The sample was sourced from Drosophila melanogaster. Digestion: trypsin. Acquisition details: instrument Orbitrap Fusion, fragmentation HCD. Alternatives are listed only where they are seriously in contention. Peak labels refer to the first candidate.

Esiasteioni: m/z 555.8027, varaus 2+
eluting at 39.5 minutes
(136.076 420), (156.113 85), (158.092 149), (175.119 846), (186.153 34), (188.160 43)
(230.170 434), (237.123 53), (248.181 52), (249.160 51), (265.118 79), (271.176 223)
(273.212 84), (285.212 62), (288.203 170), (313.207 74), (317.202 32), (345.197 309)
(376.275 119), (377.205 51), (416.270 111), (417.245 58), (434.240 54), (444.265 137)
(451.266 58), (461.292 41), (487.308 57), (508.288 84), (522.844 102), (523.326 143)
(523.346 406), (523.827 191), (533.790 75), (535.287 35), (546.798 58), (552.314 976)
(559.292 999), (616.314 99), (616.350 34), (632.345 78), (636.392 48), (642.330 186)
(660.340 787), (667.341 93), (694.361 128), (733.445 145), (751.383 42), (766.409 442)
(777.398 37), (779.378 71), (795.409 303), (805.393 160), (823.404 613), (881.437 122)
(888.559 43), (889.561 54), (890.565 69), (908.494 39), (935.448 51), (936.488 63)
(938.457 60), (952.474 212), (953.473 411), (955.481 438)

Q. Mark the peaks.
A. 175.119 y1, 288.203 y2, 451.266 y3, 552.314 y4, 667.341 y5, 766.409 y6, 345.197 b1, 444.265 b2, 559.292 b3, 660.340 b4, 823.404 b5, 936.488 b6, 158.092 y1-NH3, 271.176 y2-NH3, 434.240 y3-NH3, 535.287 y4-NH3, 642.330 b4-H2O, 805.393 b5-H2O, 317.202 a1, 416.270 a2, 632.345 a4, 795.409 a5, 908.494 a6, 546.798 precursor-H2O 2+, 237.123 internal TY-CO, 265.118 internal TY, 136.076 imm. Y, 230.170 cleaved tag

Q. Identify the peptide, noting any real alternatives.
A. [TMT6plex]-DVDTYIR, 99%

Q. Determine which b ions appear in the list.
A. b1, b2, b3, b4, b5 and b6.

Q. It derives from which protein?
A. GH11762p (Dmel\CG9512, Q9VY05), residues 492 to 498.

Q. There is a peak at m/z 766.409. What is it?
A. m/z 766.409 corresponds to y6, i.e. the last 6 residues (VDTYIR), charge 1+.

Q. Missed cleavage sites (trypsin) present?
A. None were missed.